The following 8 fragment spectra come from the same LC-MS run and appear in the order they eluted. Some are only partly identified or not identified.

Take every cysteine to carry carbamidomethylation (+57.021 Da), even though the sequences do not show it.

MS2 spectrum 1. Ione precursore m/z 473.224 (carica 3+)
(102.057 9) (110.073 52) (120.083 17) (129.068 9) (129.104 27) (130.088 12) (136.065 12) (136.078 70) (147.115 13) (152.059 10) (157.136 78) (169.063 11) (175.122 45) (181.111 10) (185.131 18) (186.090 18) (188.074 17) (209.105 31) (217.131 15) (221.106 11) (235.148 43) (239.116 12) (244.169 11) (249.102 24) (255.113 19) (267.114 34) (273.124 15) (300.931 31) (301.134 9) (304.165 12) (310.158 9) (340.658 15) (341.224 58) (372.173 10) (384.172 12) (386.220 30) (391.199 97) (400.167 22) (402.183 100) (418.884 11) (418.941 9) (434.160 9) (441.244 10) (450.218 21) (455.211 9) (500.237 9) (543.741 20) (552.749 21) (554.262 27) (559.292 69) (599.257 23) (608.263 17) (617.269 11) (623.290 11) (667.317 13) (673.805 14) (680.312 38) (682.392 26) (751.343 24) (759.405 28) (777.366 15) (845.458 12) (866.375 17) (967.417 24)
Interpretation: ALEHTDAGS[Dehydrated]YSER, 90%
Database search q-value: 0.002 | Protein match: 3'-5' exoribonuclease YhaM (yhaM, A0A1D2JT56) | Organism: Brochothrix thermosphacta | Neutral mass: 1416.650 Da
Fragment annotation: 102.057 E immonium | 110.073 H immonium | 129.068 int(AG) | 136.078 Y immonium | 157.136 a2 | 175.122 y1 | 185.131 b2 | 221.106 int(HT-18) | 239.116 int(HT) | 249.102 int(EH-18) | 267.114 int(EH) | 304.165 y2 | 340.658 y6(2+) | 391.199 y3 | 543.741 y10-18(2+) | 552.749 y10(2+) | 554.262 y4 | 608.263 y11-18(2+) | 617.269 y11(2+) | 623.290 y5 | 667.317 b6 | 673.805 y12(2+) | 680.312 y6 | 751.343 y7 | 777.366 b8-18 | 866.375 y8 | 967.417 y9

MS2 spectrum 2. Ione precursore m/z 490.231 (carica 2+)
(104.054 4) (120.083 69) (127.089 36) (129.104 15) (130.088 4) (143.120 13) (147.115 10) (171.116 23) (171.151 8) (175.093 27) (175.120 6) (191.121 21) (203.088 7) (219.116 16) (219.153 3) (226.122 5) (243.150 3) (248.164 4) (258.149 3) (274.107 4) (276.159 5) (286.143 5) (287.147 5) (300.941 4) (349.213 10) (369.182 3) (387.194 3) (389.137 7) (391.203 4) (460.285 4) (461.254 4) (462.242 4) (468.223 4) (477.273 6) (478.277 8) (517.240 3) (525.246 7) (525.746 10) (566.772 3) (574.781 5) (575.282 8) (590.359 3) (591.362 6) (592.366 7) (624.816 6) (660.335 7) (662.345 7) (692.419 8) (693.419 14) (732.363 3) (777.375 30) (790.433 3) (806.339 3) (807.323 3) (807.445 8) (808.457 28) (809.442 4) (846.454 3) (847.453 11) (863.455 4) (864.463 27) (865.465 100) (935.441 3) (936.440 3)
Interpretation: AMDSN[Deamidated]AIEK, 85%
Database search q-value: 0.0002 | Protein match: Large ribosomal subunit assembly factor BipA (typA, A0A1D2L7H3) | Organism: Brochothrix thermosphacta | Neutral mass: 978.447 Da
Fragment annotation: 104.054 M immonium | 129.104 y1-18 | 130.088 y1-17 | 147.115 y1 | 175.093 a2 | 203.088 b2 | 258.149 y2-18 | 276.159 y2 | 460.285 y4 | 662.345 y6 | 777.375 y7

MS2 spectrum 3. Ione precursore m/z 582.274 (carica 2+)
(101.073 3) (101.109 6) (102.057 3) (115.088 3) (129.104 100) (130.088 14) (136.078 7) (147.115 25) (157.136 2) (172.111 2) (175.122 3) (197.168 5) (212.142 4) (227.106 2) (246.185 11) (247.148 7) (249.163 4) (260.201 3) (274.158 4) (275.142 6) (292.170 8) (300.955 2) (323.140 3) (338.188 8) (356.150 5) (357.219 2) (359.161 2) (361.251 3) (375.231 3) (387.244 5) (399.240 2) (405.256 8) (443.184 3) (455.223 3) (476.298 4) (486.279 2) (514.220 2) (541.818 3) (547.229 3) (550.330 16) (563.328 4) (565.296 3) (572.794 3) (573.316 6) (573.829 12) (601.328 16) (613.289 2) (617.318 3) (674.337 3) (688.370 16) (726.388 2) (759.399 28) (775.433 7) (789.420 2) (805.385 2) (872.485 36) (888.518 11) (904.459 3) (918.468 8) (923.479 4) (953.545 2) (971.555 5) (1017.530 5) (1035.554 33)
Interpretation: RIESMGMDD[Dehydrated]K, 30%; alternatively RIESMGMD[Dehydrated]DK, 5%
Positional isomers that this scan does not fully resolve.
Neutral mass: 1162.533 Da
Fragment annotation for the first candidate: 101.109 K immonium | 102.057 E immonium | 129.104 y1-18 | 130.088 y1-17 | 147.115 y1 | 227.106 y2-17 | 359.161 y3 | 399.240 b3 | 486.279 b4 | 547.229 y5 | 617.318 b5 | 674.337 b6 | 805.385 b7

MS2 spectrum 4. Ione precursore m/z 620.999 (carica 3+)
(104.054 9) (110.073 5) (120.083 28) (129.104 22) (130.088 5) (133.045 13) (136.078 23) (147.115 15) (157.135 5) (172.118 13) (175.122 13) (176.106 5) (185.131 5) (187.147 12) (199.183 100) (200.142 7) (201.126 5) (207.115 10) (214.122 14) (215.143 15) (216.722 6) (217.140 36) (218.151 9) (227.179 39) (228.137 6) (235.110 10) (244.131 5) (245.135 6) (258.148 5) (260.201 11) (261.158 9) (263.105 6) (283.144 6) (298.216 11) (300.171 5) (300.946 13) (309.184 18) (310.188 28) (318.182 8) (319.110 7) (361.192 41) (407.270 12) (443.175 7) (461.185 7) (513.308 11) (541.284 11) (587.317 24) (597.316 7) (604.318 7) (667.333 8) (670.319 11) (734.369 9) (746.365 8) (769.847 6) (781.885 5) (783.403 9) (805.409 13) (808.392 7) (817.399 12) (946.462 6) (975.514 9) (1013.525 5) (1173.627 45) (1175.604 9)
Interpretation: IIAATGCPTGIAHTFMAK via the M+1 peak, 99%
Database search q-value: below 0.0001 | Neutral mass: 1859.975 Da (M+1 peak)
Fragment annotation: 104.054 M immonium | 110.073 H immonium | 120.083 F immonium | 129.104 y1-18 | 130.088 y1-17 | 133.045 C(cam) immonium | 147.115 y1 | 157.135 int(IA-28) | 185.131 int(IA) | 199.183 a2 | 200.142 y2-18 | 201.126 y2-17 | 218.151 y2 | 227.179 b2 | 244.131 int(AAT) | 298.216 b3 | 319.110 int(TGC) | 587.317 y11(2+) | 597.316 y5 | 667.333 y12(2+) | 734.369 y6 | 746.365 y14(2+) | 781.885 y15(2+) | 805.409 y7 | 808.392 y16-18(2+) | 817.399 y16(2+) | 975.514 y9 | 1173.627 y11

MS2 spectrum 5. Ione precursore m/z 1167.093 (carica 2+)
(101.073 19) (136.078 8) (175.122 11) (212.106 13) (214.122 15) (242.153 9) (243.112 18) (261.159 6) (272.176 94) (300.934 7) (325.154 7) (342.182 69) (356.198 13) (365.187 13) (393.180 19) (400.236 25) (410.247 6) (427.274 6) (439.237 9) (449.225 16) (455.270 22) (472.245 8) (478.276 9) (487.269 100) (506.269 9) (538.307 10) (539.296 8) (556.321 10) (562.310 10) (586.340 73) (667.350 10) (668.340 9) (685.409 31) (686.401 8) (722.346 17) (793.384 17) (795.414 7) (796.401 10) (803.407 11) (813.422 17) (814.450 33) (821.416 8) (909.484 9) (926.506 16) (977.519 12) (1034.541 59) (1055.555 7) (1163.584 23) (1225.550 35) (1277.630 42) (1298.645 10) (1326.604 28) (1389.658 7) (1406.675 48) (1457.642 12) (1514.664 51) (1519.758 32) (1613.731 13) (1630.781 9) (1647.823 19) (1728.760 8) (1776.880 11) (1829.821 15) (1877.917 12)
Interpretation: VNQLTEQLENEGYEVVSQPR via the M+1 peak, 99%
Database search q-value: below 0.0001 | Protein match: Glyoxalase (yyaH, A0A1D2LC77) | Organism: Brochothrix thermosphacta | Neutral mass: 2332.171 Da (M+1 peak)
Fragment annotation: 101.073 Q immonium | 136.078 Y immonium | 175.122 y1 | 214.122 b2 | 242.153 int(QL) | 243.112 int(NQ) | 272.176 y2 | 325.154 b3-17 | 342.182 b3 | 356.198 int(NQL) | 400.236 y3 | 427.274 a4 | 455.270 b4 | 472.245 int(QLTE) | 487.269 y4 | 538.307 b5-18 | 539.296 b5-17 | 556.321 b5 | 586.340 y5 | 667.350 b6-18 | 668.340 b6-17 | 685.409 y6 | 795.414 b7-18 | 796.401 b7-17 | 813.422 b7 | 814.450 y7 | 909.484 b8-17 | 926.506 b8 | 977.519 y8 | 1034.541 y9 | 1055.555 b9 | 1163.584 y10 | 1277.630 y11 | 1298.645 b11 | 1389.658 y12-17 | 1406.675 y12 | 1519.758 y13 | 1630.781 y14-17 | 1647.823 y14 | 1776.880 y15 | 1877.917 y16

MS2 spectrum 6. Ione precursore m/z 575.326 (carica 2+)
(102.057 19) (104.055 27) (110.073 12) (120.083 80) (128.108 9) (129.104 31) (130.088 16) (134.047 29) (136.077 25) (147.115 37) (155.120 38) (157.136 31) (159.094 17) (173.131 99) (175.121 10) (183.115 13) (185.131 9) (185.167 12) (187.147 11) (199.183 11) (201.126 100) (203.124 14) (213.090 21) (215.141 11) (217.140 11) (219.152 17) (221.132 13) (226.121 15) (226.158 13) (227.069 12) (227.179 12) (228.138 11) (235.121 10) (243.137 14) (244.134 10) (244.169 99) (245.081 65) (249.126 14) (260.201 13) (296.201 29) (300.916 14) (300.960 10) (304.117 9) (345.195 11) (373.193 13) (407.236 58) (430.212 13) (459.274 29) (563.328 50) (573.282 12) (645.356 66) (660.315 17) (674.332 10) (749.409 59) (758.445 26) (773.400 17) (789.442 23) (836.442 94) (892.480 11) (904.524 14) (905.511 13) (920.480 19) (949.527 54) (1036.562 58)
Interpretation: LSLSWGVYPK, 99%
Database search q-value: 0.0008 | Protein match: Pyruvate kinase (pyk, A0A1D2LXA8) | Organism: Brochothrix thermosphacta | Neutral mass: 1148.637 Da | Specificity: one end was not made by the enzyme
Fragment annotation: 129.104 y1-18 | 130.088 y1-17 | 136.077 Y immonium | 147.115 y1 | 159.094 W immonium | 173.131 a2 | 183.115 b2-18 | 201.126 b2 | 226.158 y2-18 | 244.169 y2 | 296.201 b3-18 | 407.236 y3 | 430.212 int(SWGV) | 563.328 y5 | 749.409 y6 | 836.442 y7 | 949.527 y8 | 1036.562 y9

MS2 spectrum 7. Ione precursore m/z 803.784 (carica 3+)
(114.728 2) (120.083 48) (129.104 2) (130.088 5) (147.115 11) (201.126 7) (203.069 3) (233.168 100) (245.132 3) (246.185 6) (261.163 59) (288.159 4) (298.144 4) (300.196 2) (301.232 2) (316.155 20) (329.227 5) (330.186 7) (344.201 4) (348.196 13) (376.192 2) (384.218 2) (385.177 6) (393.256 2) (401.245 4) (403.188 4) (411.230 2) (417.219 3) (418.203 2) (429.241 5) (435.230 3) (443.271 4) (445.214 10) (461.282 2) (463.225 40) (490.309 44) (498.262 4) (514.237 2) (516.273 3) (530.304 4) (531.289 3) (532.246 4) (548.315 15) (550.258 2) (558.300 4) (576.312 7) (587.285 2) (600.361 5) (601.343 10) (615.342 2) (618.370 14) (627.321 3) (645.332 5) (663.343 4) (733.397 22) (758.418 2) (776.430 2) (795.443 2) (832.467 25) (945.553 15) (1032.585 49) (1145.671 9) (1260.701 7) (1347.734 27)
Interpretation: unidentified
Neutral mass: 2408.330 Da

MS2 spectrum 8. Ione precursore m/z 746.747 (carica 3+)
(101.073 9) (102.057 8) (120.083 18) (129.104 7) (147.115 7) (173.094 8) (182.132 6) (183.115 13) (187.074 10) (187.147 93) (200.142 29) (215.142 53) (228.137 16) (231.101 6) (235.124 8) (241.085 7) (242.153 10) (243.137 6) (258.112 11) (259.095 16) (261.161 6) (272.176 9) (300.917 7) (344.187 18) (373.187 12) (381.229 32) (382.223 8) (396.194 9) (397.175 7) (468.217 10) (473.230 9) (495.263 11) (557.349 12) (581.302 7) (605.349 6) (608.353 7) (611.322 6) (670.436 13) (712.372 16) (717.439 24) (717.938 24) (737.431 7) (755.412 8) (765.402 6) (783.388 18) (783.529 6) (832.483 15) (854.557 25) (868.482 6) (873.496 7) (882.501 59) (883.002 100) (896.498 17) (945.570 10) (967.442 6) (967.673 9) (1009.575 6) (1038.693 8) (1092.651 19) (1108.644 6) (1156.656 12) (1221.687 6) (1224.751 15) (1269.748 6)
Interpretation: TLEEPPSNVIFILATTEPHK via the M+2 peak, 98%
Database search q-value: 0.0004 | Neutral mass: 2237.219 Da (M+2 peak)
Fragment annotation: 102.057 E immonium | 120.083 F immonium | 129.104 y1-18 | 147.115 y1 | 187.147 a2 | 215.142 b2 | 344.187 b3 | 381.229 y3 | 396.194 int(PPSN) | 473.230 b4 | 495.263 int(PPSNV) | 608.353 int(PPSNVI) | 611.322 y5 | 712.372 y6 | 765.402 y7-18 | 873.496 y16-18(2+) | 882.501 y16(2+) | 883.002 y16(2+) 13C | 896.498 y8 | 1009.575 y9 | 1156.656 y10 | 1269.748 y11

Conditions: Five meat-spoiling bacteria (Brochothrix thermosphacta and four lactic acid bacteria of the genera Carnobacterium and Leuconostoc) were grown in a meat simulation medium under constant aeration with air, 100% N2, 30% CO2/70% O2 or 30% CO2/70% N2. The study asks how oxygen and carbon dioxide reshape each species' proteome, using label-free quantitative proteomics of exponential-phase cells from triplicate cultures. Sample conditions: material: bacterial cells; medium: meat simulation medium; time: exponential growth phase. The peptides come from proteins digested with trypsin. Acquired on Q Exactive HF-X with HCD.